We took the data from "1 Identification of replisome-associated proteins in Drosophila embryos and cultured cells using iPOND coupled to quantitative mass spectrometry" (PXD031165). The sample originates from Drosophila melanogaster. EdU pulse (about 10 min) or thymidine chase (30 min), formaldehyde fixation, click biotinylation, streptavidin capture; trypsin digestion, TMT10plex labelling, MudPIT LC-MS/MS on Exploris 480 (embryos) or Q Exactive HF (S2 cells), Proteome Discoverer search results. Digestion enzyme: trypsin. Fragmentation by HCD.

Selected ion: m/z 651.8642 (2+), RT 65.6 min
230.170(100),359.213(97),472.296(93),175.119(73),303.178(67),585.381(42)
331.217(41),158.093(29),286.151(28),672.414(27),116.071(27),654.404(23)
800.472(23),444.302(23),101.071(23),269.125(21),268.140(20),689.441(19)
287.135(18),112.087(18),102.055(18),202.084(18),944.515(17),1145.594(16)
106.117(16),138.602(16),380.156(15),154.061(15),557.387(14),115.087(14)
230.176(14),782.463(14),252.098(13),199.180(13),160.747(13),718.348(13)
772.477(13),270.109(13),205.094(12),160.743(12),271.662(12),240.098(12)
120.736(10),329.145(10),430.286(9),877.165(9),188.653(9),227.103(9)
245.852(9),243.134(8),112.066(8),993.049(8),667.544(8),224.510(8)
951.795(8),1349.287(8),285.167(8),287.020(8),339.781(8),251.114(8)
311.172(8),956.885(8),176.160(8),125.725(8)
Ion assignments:
  175.119 y1+
  303.178 y2+
  718.348 y6+
  944.515 y8+
  359.213 b1+
  472.296 b2+
  585.381 b3+
  672.414 b4+
  800.472 b5+
  158.093 y1-NH3+
  285.167 y2-H2O+
  286.151 y2-NH3+
  654.404 b4-H2O+
  782.463 b5-H2O+
  331.217 a1+
  444.302 a2+
  557.387 a3+
  772.477 a5+
  269.125 internal-SQA-H2O
  287.135 internal-SQA
  329.145 internal-QAE
  101.071 imm(Q)
  102.055 imm(E)
  112.087 imm(R-NH3)
  230.170 cleaved tag
Peptide candidates: {"[+229.1629]-ELLSQAEQR": "99%"}
Modified residues: a TMT 6/10/11-plex tag on the N-terminus; Precursor mass error: -0.3 ppm; Share of listed intensity explained: 65%; Observed mass: 1301.714 Da; Residues the ladder does not order: A6-E7